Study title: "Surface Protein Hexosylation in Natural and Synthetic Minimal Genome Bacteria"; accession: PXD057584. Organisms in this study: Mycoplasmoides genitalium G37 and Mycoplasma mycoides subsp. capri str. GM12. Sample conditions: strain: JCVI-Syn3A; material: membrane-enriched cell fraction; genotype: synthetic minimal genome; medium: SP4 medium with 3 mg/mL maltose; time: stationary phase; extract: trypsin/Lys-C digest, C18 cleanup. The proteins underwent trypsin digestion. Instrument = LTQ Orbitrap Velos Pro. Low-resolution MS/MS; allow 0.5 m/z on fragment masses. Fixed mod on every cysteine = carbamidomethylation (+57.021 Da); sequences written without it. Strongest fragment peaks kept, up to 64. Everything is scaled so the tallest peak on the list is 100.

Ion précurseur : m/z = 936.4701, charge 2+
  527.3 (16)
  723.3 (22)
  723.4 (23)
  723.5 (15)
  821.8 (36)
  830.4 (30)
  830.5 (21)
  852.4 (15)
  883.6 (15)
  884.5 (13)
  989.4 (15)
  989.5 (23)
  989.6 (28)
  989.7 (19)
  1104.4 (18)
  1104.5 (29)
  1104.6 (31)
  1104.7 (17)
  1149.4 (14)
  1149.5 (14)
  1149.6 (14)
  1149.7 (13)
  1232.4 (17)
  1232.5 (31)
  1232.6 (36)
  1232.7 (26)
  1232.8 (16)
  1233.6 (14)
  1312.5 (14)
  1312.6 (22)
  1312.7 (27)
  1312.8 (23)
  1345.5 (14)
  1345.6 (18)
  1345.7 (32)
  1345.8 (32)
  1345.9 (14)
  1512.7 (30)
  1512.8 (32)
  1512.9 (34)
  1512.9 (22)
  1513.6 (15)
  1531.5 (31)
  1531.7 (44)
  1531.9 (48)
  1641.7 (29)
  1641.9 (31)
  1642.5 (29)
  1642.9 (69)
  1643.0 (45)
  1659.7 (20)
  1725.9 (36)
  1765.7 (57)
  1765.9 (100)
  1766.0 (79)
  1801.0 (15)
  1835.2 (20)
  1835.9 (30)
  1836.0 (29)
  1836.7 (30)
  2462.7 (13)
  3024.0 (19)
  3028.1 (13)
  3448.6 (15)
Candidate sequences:
#1 VIQWLQDHEYAENVK	99%
Modifications: none
Molecular formula: C85H126N22O26
Calculated monoisotopic mass: 1870.9214 Da
Mass error: +2.3 ppm
Bonds covered: 11 of 14
Source protein: DNA-directed RNA polymerase subunit beta' (rpoC, Q6MRX5)
Neutral mass: 1870.926 Da
Residues the ladder does not order: V1-I2, A11-E12, N13-V14
Ion assignments: 527.3 = b4, 723.4 = y6, 830.4 = y13++, 852.4 = y7, 883.6 = b7, 989.6 = y8, 1104.6 = y9, 1149.6 = b9, 1232.6 = y10, 1312.7 = b10, 1345.7 = y11, 1512.9 = b12, 1531.9 = y12, 1641.7 = y13-H2O, 1642.9 = y13-NH3, 1659.7 = y13, 1725.9 = b14